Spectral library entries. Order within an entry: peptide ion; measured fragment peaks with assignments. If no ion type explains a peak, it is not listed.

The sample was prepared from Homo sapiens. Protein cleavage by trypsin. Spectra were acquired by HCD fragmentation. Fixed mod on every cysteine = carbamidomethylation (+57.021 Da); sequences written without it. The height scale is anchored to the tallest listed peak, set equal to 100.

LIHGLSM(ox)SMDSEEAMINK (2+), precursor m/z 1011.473
104.053 / 11 "imm M"; 110.072 / 76 "imm H"; 129.103 / 51 "y(1)-18"; 130.087 / 14 "y(1)-17"
147.113 / 32 "y(1)"; 195.088 / 26 "internal HG"; 199.181 / 15 "a(2)"; 244.130 / 25 "y(2)-17"
261.156 / 94 "y(2)"; 308.173 / 19 "internal IHG"; 346.224 / 20 "b(3)-18"; 364.235 / 92 "b(3)"
374.241 / 51 "y(3)"; 421.256 / 50 "b(4)"; 505.282 / 28 "y(4)"; 506.346 / 20 "a(5)"
534.341 / 44 "b(5)"; 576.314 / 33 "y(5)"; 621.373 / 15 "b(6)"; 659.293 / 9 "b(12)^2"
705.361 / 13 "y(6)"; 723.818 / 21 "b(13)^2"; 759.336 / 22 "b(14)^2"; 768.405 / 10 "b(7)"
866.389 / 63 "y(16)-64^2"; 889.382 / 11 "y(16)-18^2"; 898.388 / 100 "y(16)^2"; 921.436 / 26 "y(8)"
979.472 / 52 "p-64^2"; 1036.457 / 12 "y(9)"; 1101.511 / 14 "b(10)"; 1254.536 / 17 "y(11)"
1401.568 / 13 "y(12)"; 1424.605 / 20 "y(13)-64"; 1488.604 / 22 "y(13)"; 1517.664 / 22 "b(14)"
1594.705 / 21 "y(15)-64"; 1648.703 / 19 "b(15)"; 1658.710 / 21 "y(15)"
Chance of being right: 0.98

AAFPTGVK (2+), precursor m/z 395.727
115.087 / 28 "a(2)"; 120.081 / 100 "imm F"; 129.102 / 18 "y(1)-18"; 130.086 / 3 "y(1)-17"
143.081 / 18 "b(2)"; 147.112 / 14 "y(1)"; 171.113 / 3 "internal PT-28"; 191.117 / 4 "internal AF-28"
199.108 / 3 "internal PT"; 217.133 / 3 "internal FP-28"; 219.112 / 2 "internal AF"; 238.117 / 2 "internal PTG-18"
245.127 / 9 "internal FP"; 246.180 / 3 "y(2)"; 251.154 / 15 "y(5)^2"; 256.129 / 4 "internal PTG"
303.202 / 12 "y(3)"; 324.689 / 11 "y(6)^2"; 355.195 / 20 "internal PTGV"; 386.237 / 2 "y(4)-18"
404.249 / 12 "y(4)"; 483.293 / 7 "y(5)-18"; 501.303 / 95 "y(5)"; 630.360 / 3 "y(6)-18"
648.372 / 46 "y(6)"; 719.405 / 12 "y(7)"
Chance of being right: 0.99

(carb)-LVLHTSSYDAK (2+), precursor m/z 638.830
110.072 / 57 "imm H"; 129.103 / 82 "a(1)"; 130.087 / 22 "y(1)-17"; 136.076 / 74 "imm Y"
147.113 / 49 "y(1)"; 157.097 / 89 "b(1)"; 185.165 / 19 "internal VL-28"; 200.140 / 13 "y(2)-18"
201.123 / 7 "y(2)-17"; 213.160 / 20 "internal VL"; 218.150 / 100 "y(2)"; 223.156 / 8 "internal LH-28"
228.171 / 9 "a(2)"; 239.114 / 11 "internal HT"; 251.150 / 18 "internal LH"; 256.166 / 94 "b(2)"
333.177 / 11 "y(3)"; 369.250 / 13 "b(3)"; 445.704 / 27 "y(8)-18^2"; 454.710 / 54 "y(8)^2"
502.246 / 18 "y(9)-18^2"; 506.309 / 17 "b(4)"; 511.252 / 25 "y(9)^2"; 560.786 / 12 "y(10)^2"
583.273 / 13 "y(5)"; 630.317 / 12 "p-17^2"; 670.305 / 34 "y(6)"; 753.344 / 7 "y(7)-18"
771.352 / 88 "y(7)"; 890.399 / 15 "y(8)-18"; 908.411 / 92 "y(8)"; 1021.496 / 45 "y(9)"
1059.511 / 20 "b(9)"
Chance of being right: 0.99

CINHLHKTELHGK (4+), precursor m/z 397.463
110.072 / 100 "imm H"; 129.103 / 54 "y(1)-18"; 130.087 / 13 "y(1)-17"; 133.044 / 35 "a(1)"
147.114 / 4 "y(1)"; 171.101 / 10 "y(3)^2"; 195.089 / 6 "internal HG"; 204.136 / 36 "y(2)"
227.643 / 13 "y(4)^2"; 246.128 / 67 "a(2)"; 251.151 / 20 "internal HL"; 252.110 / 16 "internal NH"
266.163 / 6 "internal HK"; 317.181 / 5 "y(8)^3"; 323.184 / 4 "y(3)-18"; 341.195 / 31 "y(3)"
365.196 / 12 "internal INH"; 393.208 / 33 "p-17^4"; 393.458 / 52 "p-17^4 M+1"; 400.563 / 6 "y(10)^3"
406.738 / 11 "y(7)^2"; 438.575 / 11 "y(11)^3"; 454.281 / 14 "y(4)"; 475.267 / 19 "y(8)^2"
497.235 / 5 "a(4)"; 508.204 / 5 "b(4)-17"; 525.225 / 7 "b(4)"; 531.808 / 5 "y(9)^2"
583.324 / 11 "y(5)"; 591.335 / 4 "y(10)-18^2"; 600.342 / 5 "y(10)^2"; 666.363 / 4 "y(6)-18"
684.368 / 26 "y(6)"; 812.461 / 4 "y(7)"
Chance of being right: 0.99

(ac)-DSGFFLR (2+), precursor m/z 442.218
117.066 / 5 "internal SG-28"; 120.081 / 58 "imm F"; 127.050 / 1 "internal SG-18"; 130.050 / 11 "a(1)"
145.061 / 7 "internal SG"; 157.109 / 2 "y(1)-18"; 158.044 / 5 "b(1)"; 158.092 / 4 "y(1)-17"
175.119 / 44 "y(1)"; 227.065 / 23 "b(2)-18"; 233.165 / 8 "internal FL-28"; 245.078 / 2 "b(2)"
261.159 / 2 "internal FL"; 267.148 / 7 "internal FF-28"; 271.175 / 7 "y(2)-17"; 284.087 / 47 "b(3)-18"
288.202 / 31 "y(2)"; 291.673 / 3 "y(4)^2"; 292.128 / 2 "internal SGF"; 295.144 / 4 "internal FF"
302.097 / 8 "b(3)"; 418.242 / 2 "y(3)-17"; 435.271 / 100 "y(3)"; 582.338 / 58 "y(4)"
639.358 / 32 "y(5)"; 726.390 / 15 "y(6)"
Chance of being right: 0.99

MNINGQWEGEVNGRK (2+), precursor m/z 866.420
104.054 / 20 "imm M"; 186.125 / 9 "internal VN-28"; 200.141 / 7 "internal NI-28"; 214.120 / 9 "internal VN"
228.135 / 10 "internal NI"; 229.066 / 8 "b(2)-17"; 246.092 / 100 "b(2)"; 285.157 / 6 "internal ING"
300.132 / 5 "internal NGQ"; 359.177 / 19 "b(3)"; 360.237 / 13 "y(3)"; 473.219 / 7 "b(4)"
474.282 / 21 "y(4)"; 530.240 / 9 "b(5)"; 573.349 / 19 "y(5)"; 630.311 / 12 "y(11)^2"
641.276 / 8 "b(6)-17"; 658.300 / 8 "b(6)"; 678.820 / 5 "y(12)-17^2"; 687.332 / 15 "y(12)^2"
735.365 / 7 "y(13)-17^2"; 743.879 / 16 "y(13)^2"; 744.379 / 22 "y(13)^2 M+1"; 759.415 / 50 "y(7)"
800.903 / 9 "y(14)^2"; 801.405 / 10 "y(14)^2 M+1"; 844.389 / 7 "b(7)"; 857.417 / 9 "p-18^2"
857.910 / 28 "p-17^2"; 858.411 / 39 "p-17^2 M+1"; 888.457 / 34 "y(8)"; 1057.504 / 5 "y(9)-17"
1074.543 / 53 "y(9)"; 1185.576 / 6 "y(10)-17"; 1202.602 / 11 "y(10)"; 1242.578 / 6 "y(11)-17"
1259.621 / 35 "y(11)"; 1356.638 / 9 "y(12)-17"; 1373.663 / 34 "y(12)"
Chance of being right: 0.99